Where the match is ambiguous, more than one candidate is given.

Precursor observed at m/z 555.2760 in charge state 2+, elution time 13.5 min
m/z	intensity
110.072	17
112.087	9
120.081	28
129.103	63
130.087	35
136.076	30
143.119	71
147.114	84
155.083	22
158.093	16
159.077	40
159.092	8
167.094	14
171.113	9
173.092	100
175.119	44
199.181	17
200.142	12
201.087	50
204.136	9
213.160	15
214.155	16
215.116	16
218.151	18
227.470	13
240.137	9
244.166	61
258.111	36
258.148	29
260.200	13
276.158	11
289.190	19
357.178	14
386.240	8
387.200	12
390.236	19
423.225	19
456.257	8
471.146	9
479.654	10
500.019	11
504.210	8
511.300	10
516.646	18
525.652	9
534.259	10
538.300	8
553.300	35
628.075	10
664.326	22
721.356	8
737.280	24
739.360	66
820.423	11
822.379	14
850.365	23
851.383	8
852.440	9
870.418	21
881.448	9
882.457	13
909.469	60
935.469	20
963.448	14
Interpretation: AEGIE[+57.0215]YTAAK
Match confidence: 90%
PTMs: carbamidomethylation on E5
Chemical formula: C48H76N12O18
Monoisotopic mass: 1108.5401 Da
Precursor mass error: -2.3 ppm
Matched intensity: 46%
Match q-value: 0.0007
Stretches of unproven order: A1-E2
Matched peaks:
173.092 → a2
147.114 → y1
739.360 → y6
129.103 → y1-H2O
909.469 → y8
201.087 → b2
258.111 → b3
553.300 → y5
130.087 → y1-NH3
136.076 → Imm-Y
390.236 → y4
289.190 → y3
218.151 → y2
357.178 → internal-GIE[+57.0215]
963.448 → b9
200.142 → y2-H2O
852.440 → y7
721.356 → y6-H2O

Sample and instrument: Protease used: trypsin. Which instrument and fragmentation? Q Exactive HF and HCD.